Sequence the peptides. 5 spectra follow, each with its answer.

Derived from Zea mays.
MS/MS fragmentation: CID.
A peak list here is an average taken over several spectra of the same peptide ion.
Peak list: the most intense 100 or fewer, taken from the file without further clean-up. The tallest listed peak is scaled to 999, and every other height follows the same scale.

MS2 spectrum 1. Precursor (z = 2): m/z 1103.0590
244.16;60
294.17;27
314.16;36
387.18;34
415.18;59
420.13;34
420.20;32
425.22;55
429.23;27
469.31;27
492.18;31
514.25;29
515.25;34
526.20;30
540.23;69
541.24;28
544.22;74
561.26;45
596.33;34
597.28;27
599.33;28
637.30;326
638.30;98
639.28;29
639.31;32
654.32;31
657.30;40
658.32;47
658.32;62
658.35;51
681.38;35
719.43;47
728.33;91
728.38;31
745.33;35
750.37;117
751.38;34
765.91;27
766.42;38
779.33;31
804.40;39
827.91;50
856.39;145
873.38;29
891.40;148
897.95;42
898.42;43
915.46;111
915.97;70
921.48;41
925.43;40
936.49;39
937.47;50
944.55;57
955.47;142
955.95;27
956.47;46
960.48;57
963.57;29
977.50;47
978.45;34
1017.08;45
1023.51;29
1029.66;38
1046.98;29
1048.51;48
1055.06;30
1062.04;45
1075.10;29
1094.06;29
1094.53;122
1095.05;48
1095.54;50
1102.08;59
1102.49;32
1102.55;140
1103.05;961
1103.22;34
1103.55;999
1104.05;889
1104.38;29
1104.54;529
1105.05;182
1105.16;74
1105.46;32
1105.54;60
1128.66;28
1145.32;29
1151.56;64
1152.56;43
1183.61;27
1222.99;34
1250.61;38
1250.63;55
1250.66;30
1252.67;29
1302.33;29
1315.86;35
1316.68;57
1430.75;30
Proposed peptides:
- PSTEEIAQVVQSSVLPDMFK [0.99]
Peak annotations: 1103.55 p++ iso1; 1103.05 p++; 1104.05 p++ iso2; 1104.54 p++ iso3; 637.30 y5; 856.39 b8; 955.47 b9; 1094.53 p-NH3++; 750.37 y6; 638.30 y5 iso1; 728.33 b7; 544.22 b5; 540.23 y4; 1151.56 y10; 415.18 b4; 960.48 y17++; 425.22 y3; 937.47 b9-H2O; 956.47 b9 iso1; 1152.56 y10 iso1; 657.30 b6; 936.49 y8; 314.16 internal-EIA; 387.18 a4; 751.38 y6 iso1; 639.31 y5 iso2; 1250.66 y11; 526.20 b5-H2O; 1023.51 y9; 639.28 b6-H2O; 1094.06 p-H2O++; 541.24 y4 iso1; 294.17 y2; 765.91 y14-H2O++

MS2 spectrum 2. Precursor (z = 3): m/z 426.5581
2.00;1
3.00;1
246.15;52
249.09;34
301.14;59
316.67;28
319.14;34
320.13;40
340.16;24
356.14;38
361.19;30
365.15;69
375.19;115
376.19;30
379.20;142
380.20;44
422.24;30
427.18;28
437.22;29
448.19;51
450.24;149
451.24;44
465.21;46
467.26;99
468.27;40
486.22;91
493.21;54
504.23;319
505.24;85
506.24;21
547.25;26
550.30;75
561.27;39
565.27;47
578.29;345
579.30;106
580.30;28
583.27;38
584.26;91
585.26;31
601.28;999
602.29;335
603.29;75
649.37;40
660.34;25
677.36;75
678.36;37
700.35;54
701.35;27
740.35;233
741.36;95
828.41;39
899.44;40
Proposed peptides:
- LQHAQVPEEAR [0.99]
Peak annotations: 601.28 y5; 578.29 b5; 602.29 y5 iso1; 504.23 y4; 450.24 b4; 379.20 b3; 375.19 y3; 579.30 b5 iso1; 486.22 y4-H2O; 584.26 y5-NH3; 505.24 y4 iso1; 677.36 b6; 603.29 y5 iso2; 550.30 a5; 301.14 y5++; 700.35 y6; 246.15 y2; 465.21 internal-QHAQ; 451.24 b4 iso1; 380.20 b3 iso1; 649.37 a6; 899.44 y8; 561.27 b5-NH3; 828.41 y7; 356.14 internal-PEE; 583.27 y5-H2O; 678.36 b6 iso1; 585.26 y5-NH3 iso1; 361.19 b3-H2O; 376.19 y3 iso1; 422.24 a4; 580.30 b5 iso2; 427.18 internal-PEEA; 701.35 y6 iso1; 660.34 b6-NH3; 506.24 y4 iso2

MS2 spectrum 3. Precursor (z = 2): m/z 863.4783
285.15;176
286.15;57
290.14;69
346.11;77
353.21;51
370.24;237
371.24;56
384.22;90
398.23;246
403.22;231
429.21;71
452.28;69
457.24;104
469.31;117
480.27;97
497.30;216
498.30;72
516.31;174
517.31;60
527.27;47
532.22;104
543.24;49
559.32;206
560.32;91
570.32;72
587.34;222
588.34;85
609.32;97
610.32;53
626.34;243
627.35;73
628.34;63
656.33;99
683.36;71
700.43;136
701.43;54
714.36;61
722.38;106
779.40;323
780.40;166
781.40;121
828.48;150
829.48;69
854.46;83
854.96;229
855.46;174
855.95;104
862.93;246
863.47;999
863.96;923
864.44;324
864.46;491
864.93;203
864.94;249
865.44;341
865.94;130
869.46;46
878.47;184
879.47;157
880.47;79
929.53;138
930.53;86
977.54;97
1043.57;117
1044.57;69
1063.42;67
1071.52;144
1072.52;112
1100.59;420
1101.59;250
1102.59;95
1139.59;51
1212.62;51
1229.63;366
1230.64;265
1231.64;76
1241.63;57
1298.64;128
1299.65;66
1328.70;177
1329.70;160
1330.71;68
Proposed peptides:
- LGNIVEGNTQLAIIDR [0.99]
Peak annotations: 863.47 p++; 863.96 p++ iso1; 864.46 p++ iso2; 1100.59 y10; 1229.63 y11; 779.40 b8-H2O; 1230.64 y11 iso1; 1101.59 y10 iso1; 864.94 p++ iso3; 398.23 b4; 626.34 b6; 370.24 a4; 403.22 y3; 854.96 p-NH3++; 587.34 y5; 497.30 b5; 1328.70 y12; 285.15 b3; 516.31 y4; 855.46 p-NH3++ iso1; 780.40 b8-H2O iso1; 1329.70 y12 iso1; 828.48 y7; 929.53 y8; 700.43 y6; 781.40 b8-H2O iso2; 469.31 a5; 1043.57 y9; 855.95 p-NH3++ iso2; 457.24 internal-NTQL; 609.32 b6-NH3; 480.27 b5-NH3; 1102.59 y10 iso2; 384.22 internal-GNIV; 930.53 y8 iso1; 588.34 y5 iso1; 854.46 p-H2O++; 1231.64 y11 iso2; 627.35 b6 iso1; 498.30 y4-H2O; 570.32 y5-NH3; 683.36 b7; 1044.57 y9 iso1; 290.14 y2; 829.48 y7 iso1; 1330.71 y12 iso2; 517.31 y4 iso1; 286.15 b3 iso1; 371.24 a4 iso1; 701.43 y6 iso1; 610.32 b6-NH3 iso1; 1139.59 b11

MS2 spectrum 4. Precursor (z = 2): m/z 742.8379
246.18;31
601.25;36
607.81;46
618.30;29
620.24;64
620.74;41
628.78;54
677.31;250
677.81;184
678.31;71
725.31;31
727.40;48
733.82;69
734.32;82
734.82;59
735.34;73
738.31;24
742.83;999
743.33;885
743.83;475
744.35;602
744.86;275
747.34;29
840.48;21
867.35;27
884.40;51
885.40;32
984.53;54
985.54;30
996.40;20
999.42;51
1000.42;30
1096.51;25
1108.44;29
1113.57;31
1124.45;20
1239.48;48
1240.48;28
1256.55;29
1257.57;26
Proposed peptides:
- MPGSLDHEEQDVK [0.99]
Peak annotations: 742.83 p++; 743.33 p++ iso1; 743.83 p++ iso2; 677.31 y12++; 677.81 y12++ iso1; 734.32 p-NH3++; 678.31 y12++ iso2; 733.82 p-H2O++; 620.24 b11++; 734.82 p-NH3++ iso1; 628.78 y11++; 884.40 y7; 999.42 y8; 1239.48 b11; 620.74 b11++ iso1; 601.25 b6; 885.40 y7 iso1; 246.18 y2; 1000.42 y8 iso1; 1256.55 y11; 618.30 y5; 747.34 y6; 1240.48 b11 iso1; 867.35 b8; 1257.57 y11 iso1; 738.31 b7; 996.40 b9; 1124.45 b10

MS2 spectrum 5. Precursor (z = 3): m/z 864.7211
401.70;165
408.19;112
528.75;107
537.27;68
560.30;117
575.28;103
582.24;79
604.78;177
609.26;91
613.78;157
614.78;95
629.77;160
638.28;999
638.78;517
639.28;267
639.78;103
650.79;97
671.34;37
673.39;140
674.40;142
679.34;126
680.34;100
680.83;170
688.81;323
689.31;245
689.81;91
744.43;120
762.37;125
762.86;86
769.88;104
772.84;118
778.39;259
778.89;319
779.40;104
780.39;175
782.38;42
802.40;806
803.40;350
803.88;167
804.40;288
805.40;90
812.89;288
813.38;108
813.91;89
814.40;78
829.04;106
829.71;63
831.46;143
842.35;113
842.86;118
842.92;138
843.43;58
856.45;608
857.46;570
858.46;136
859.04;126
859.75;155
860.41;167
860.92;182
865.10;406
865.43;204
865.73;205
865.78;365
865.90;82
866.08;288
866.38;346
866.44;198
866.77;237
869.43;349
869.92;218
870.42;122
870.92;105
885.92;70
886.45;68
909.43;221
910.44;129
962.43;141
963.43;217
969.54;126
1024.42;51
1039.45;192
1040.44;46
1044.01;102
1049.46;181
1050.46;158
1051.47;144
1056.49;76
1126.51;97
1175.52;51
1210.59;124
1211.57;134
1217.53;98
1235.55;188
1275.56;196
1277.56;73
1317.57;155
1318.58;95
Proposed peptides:
- MLYGTLTEFC[Carbamidomethyl]TPESC[Carbamidomethyl]PTMTAGPK [0.90]
Peak annotations: 638.28 y12++; 802.40 y8; 638.78 y12++ iso1; 803.40 y8 iso1; 688.81 y13++; 804.40 y8 iso2; 639.28 y12++ iso2; 689.31 y13++ iso1; 909.43 b8; 1275.56 y12; 1049.46 y10; 780.39 b7; 401.70 y8++; 629.77 y12-NH3++; 1050.46 y10 iso1; 1317.57 b11; 1051.47 y10 iso2; 962.43 y9; 910.44 b8 iso1; 679.34 b6; 859.04 p-NH3+++; 842.86 y15++ iso1; 842.35 y15++; 408.19 b3; 639.78 y12++ iso3; 680.34 b6 iso1; 1318.58 b11 iso1; 689.81 y13++ iso2; 805.40 y8 iso3; 1056.49 b9